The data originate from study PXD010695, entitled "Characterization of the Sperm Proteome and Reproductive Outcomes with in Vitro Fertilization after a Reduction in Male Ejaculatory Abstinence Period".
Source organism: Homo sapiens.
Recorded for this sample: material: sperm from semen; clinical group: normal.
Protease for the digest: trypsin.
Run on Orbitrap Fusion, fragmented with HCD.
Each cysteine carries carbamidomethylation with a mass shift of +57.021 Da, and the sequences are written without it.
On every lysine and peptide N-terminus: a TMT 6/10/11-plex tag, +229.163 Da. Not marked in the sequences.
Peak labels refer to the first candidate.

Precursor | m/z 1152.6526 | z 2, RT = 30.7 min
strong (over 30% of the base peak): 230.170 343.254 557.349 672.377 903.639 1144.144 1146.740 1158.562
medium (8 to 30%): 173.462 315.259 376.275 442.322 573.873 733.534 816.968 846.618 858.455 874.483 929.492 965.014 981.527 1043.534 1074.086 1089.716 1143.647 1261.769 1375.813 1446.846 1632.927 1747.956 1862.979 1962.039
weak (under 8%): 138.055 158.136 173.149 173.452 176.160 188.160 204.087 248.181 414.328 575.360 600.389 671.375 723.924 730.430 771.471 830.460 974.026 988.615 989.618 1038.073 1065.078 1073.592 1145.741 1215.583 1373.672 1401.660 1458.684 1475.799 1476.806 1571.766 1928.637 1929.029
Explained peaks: whole tag (230.170), a1 (315.259), b1 (343.254), y1 (376.275), a2 (414.328), b2 (442.322), b3 (557.349), b4 (672.377), y9++ (723.924), y2 (733.534), y10++ (816.968), a5 (830.460), y3 (846.618), b5 (858.455), y11++ (874.483), y4 (903.639), b6 (929.492), b13++ (965.014), y13++ (981.527), b7 (1043.534), y5 (1089.716), prec-H2O++ (1143.647), prec-NH3++ (1144.144), y6 (1146.740), b8 (1158.562), b9 (1215.583), y7 (1261.769), a10 (1373.672), y8 (1375.813), b10 (1401.660), y9 (1446.846), b11 (1458.684), b12 (1571.766), y10 (1632.927), y11 (1747.956), y12 (1862.979), b13 (1929.029), y13 (1962.039)
First choice: IVDDWANDGWGLKK
Reliability: very high
Other possibilities: -
Mass error: +1.0 ppm | Share of listed intensity explained: 84% | Bond coverage: 13 of 13 | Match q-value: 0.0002 | Precursor neutral mass: 2303.291 Da | Order not fixed by the main ion series: none